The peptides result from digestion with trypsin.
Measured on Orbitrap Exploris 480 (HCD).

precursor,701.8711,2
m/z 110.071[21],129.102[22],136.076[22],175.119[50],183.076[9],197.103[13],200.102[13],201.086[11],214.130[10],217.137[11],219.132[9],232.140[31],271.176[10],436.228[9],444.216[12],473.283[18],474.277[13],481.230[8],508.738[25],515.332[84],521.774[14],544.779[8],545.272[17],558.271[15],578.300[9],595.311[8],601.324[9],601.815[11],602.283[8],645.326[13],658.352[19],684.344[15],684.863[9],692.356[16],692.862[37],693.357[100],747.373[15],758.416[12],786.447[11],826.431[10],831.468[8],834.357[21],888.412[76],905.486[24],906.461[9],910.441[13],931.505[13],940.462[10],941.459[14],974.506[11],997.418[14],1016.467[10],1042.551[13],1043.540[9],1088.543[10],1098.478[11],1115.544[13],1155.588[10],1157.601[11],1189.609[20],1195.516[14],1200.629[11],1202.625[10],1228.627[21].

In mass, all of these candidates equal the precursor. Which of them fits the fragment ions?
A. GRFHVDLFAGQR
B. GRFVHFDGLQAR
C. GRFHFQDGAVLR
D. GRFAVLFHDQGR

The answer is C.

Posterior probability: 0.99
Peak assignments: 175.119 -> y1, 515.332 -> y5, 758.416 -> y7, 905.486 -> y8, 1042.551 -> y9, 521.774 -> y9++, 1189.609 -> y10, 595.311 -> y10++, 214.130 -> b2, 645.326 -> b5, 888.412 -> b7, 1016.467 -> b9, 508.738 -> b9++, 1115.544 -> b10, 558.271 -> b10++, 1228.627 -> b11, 271.176 -> y2-NH3, 197.103 -> b2-NH3, 481.230 -> b4-NH3, 1200.629 -> a11, 692.862 -> precursor-H2O++, 693.357 -> precursor-NH3++, 110.071 -> imm(H)
Further peaks fit a co-eluting peptide: GIHQPDVYPTYSEQDAER, 3+, precursor 702.32. Ions: 436.228 -> b4, 834.357 -> y7, 910.441 -> b8, 997.418 -> y8, 1098.478 -> y9, 1195.516 -> y10